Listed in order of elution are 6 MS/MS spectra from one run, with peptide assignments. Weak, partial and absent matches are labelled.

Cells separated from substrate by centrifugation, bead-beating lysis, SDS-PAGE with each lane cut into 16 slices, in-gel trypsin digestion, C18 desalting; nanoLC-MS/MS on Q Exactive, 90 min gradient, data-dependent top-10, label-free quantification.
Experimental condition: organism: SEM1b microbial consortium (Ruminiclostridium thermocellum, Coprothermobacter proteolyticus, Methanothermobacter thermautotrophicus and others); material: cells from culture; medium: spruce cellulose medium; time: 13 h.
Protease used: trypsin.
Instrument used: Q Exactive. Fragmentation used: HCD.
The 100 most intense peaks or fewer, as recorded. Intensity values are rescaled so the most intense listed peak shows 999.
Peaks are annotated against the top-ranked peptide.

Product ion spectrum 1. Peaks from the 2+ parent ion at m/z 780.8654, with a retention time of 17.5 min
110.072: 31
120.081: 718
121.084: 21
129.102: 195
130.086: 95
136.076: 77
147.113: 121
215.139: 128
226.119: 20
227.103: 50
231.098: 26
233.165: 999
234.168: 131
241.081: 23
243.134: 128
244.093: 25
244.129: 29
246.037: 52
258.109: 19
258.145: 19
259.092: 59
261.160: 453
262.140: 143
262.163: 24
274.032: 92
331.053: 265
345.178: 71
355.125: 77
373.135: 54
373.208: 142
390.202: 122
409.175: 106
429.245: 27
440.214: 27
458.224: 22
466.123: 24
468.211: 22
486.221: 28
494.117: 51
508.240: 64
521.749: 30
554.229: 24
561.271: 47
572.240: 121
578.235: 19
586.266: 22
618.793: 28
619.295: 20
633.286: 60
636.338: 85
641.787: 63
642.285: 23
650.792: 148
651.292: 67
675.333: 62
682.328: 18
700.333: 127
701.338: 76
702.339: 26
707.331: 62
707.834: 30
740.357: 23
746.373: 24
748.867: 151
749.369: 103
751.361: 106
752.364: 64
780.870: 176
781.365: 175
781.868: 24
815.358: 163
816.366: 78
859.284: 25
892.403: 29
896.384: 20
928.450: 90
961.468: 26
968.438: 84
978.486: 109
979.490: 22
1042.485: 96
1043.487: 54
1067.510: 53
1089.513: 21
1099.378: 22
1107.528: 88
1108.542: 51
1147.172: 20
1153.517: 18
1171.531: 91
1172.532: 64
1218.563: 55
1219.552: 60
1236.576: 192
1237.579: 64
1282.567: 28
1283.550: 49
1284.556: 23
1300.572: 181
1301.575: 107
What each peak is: none
First choice: none found
Neutral mass: 1559.716 Da

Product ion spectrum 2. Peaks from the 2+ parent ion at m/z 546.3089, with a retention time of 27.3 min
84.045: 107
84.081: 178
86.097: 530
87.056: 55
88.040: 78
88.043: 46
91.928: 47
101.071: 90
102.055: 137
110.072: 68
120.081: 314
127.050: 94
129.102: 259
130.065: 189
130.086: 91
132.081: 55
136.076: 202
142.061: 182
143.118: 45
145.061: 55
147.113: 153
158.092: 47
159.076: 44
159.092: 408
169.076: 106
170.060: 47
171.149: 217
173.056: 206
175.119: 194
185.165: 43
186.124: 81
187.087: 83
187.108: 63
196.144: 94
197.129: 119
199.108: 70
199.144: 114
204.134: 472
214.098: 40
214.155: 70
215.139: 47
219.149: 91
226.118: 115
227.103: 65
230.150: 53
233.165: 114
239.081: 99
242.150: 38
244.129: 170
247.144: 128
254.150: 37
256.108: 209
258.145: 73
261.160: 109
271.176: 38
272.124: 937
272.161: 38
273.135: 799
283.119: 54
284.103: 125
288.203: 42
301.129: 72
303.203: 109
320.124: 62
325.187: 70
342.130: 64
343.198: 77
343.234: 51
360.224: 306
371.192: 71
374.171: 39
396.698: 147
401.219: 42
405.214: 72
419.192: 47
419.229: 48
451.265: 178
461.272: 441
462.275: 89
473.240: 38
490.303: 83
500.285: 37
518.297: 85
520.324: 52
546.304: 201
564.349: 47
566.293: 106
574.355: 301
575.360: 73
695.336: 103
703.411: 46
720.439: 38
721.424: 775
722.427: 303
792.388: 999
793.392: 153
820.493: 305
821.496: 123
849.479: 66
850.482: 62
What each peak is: none
First choice: not identified
Neutral mass: 1090.603 Da

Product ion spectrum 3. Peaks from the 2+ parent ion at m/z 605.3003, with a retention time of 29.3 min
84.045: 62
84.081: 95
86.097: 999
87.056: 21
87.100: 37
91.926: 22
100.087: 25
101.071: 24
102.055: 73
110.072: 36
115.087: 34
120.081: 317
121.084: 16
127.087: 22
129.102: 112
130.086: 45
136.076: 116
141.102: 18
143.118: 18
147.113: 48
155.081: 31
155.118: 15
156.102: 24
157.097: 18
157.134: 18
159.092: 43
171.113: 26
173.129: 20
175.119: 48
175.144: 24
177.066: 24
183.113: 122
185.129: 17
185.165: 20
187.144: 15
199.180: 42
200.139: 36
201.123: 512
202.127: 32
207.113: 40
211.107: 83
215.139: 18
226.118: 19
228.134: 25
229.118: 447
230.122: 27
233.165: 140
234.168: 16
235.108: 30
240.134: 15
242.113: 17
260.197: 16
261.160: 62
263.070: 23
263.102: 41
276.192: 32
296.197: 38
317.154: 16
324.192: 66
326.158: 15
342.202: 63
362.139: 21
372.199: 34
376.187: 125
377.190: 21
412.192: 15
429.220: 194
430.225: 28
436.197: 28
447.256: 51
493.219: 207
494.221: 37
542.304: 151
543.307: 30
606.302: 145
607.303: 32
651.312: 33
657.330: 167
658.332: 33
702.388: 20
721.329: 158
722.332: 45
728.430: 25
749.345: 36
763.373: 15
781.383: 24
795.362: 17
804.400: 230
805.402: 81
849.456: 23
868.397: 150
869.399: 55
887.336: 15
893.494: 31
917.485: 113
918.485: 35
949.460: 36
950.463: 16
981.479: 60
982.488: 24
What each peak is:
* 84.045 = Imm-E-H2O
* 86.097 = Imm-L/I
* 87.100 = Imm-L/I isotope
* 102.055 = a1
* 120.081 = Imm-F
* 121.084 = Imm-F isotope
* 143.118 = int(IG-CO)
* 171.113 = int(IG)
* 175.119 = y1
* 201.123 = a2
* 202.127 = a2 isotope
* 211.107 = b2-H2O
* 228.134 = int(IGG)
* 229.118 = b2
* 230.122 = b2 isotope
* 233.165 = int(IF-CO)
* 234.168 = int(IF-CO) isotope
* 235.108 = int(FD-CO)
* 261.160 = int(IF)
* 263.102 = int(FD)
* 324.192 = b3-H2O
* 342.202 = b3
* 372.199 = y4-CH4SO
* 376.187 = int(IFD)
* 377.190 = int(IFD) isotope
* 429.220 = y5-CH4SO
* 430.225 = y5-CH4SO isotope
* 436.197 = y4
* 493.219 = y5
* 494.221 = y5 isotope
* 542.304 = y6-CH4SO
* 543.307 = y6-CH4SO isotope
* 657.330 = y7-CH4SO
* 658.332 = y7-CH4SO isotope
* 721.329 = y7
* 722.332 = y7 isotope
* 804.400 = y8-CH4SO
* 805.402 = y8-CH4SO isotope
* 868.397 = y8
* 869.399 = y8 isotope
* 917.485 = y9-CH4SO
* 918.485 = y9-CH4SO isotope
* 981.479 = y9
* 982.488 = y9 isotope
First choice: EVIFDIGGGM[Oxidation]R (0.75)
Neutral mass: 1208.586 Da

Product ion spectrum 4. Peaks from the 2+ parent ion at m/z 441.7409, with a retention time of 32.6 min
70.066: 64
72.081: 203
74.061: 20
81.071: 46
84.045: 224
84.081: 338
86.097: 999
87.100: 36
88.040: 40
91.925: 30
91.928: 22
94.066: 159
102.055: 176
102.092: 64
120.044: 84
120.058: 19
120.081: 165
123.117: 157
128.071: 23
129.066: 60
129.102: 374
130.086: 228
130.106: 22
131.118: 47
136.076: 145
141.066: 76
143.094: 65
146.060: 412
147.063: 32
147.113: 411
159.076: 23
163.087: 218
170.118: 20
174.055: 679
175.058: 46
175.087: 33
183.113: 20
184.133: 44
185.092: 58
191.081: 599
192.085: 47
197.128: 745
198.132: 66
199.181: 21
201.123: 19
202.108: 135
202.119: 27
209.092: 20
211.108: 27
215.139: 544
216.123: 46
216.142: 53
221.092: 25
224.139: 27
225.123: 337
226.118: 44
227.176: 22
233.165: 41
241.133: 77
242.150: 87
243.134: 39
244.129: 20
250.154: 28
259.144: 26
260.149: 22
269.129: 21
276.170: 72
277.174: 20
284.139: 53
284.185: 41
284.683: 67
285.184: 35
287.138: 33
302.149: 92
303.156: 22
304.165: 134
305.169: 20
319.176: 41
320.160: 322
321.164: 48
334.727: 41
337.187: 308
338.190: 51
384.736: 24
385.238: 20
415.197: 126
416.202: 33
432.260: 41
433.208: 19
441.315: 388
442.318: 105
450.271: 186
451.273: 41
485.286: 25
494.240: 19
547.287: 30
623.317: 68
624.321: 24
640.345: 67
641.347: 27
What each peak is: none
First choice: unassigned
Neutral mass: 881.467 Da

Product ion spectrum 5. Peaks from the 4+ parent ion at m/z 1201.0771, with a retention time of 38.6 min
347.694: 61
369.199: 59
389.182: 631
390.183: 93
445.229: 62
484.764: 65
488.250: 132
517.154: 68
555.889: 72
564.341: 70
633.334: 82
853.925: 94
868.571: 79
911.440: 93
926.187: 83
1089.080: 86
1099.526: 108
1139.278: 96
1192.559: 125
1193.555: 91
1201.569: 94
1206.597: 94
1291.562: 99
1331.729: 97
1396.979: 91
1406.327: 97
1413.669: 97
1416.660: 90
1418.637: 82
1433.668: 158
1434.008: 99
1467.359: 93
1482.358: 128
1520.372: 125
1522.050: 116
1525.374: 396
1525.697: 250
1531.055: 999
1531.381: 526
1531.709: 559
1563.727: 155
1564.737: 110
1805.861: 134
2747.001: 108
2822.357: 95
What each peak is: none
First choice: unidentified
Neutral mass: 4800.279 Da

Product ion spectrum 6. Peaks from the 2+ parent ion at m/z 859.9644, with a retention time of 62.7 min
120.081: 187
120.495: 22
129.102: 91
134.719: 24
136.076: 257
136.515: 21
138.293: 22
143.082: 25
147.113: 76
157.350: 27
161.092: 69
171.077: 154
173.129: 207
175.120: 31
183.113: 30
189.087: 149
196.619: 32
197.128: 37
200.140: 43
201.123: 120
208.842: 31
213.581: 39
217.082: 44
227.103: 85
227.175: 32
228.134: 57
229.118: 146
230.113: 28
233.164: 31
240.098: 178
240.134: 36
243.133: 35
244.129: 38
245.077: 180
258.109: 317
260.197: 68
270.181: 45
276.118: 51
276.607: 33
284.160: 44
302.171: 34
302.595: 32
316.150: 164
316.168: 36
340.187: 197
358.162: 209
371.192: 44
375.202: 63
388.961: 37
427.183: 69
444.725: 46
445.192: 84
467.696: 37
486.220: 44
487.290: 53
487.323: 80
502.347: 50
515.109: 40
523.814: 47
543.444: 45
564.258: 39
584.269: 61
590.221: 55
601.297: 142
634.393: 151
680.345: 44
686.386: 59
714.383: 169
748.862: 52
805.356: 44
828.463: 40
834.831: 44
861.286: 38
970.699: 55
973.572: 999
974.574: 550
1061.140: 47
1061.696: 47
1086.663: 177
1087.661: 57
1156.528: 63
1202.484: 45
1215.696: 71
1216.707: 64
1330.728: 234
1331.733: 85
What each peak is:
* 120.081 = Imm-F
* 129.102 = y1-H2O
* 147.113 = y1
* 161.092 = a2
* 171.077 = b2-H2O
* 173.129 = int(SL-CO)
* 183.113 = int(SL-H2O)
* 189.087 = b2
* 200.140 = int(NI-CO)
* 201.123 = int(SL)
* 217.082 = int(DE-CO)
* 227.103 = int(PE)
* 227.175 = int(IL)
* 228.134 = int(NI)
* 229.118 = int(LD)
* 243.133 = int(EL)
* 245.077 = int(DE)
* 258.109 = b3-H2O
* 260.197 = y2
* 276.118 = b3
* 284.160 = int(TSL-H2O)
* 302.171 = int(TSL)
* 316.150 = int(SLD)
* 340.187 = int(ELP)
* 358.162 = int(LDE)
* 371.192 = b4-H2O
* 375.202 = int(LFN)
* 445.192 = int(SLDE)
* 486.220 = b5-H2O
* 487.290 = y8^2+
* 487.323 = y4
* 601.297 = int(PELFN)
* 634.393 = y5
* 714.383 = int(PELFNI)
* 973.572 = y8
* 974.574 = y8 isotope
* 1086.663 = y9
* 1087.661 = y9 isotope
* 1215.696 = y10
* 1216.707 = y10 isotope
* 1330.728 = y11
* 1331.733 = y11 isotope
First choice: STSLDELPELFNILK (0.99)
PTMs: none | Neutral mass: 1717.914 Da | Order not shown by the fragments: S1-T2, P8-L10, N12-I13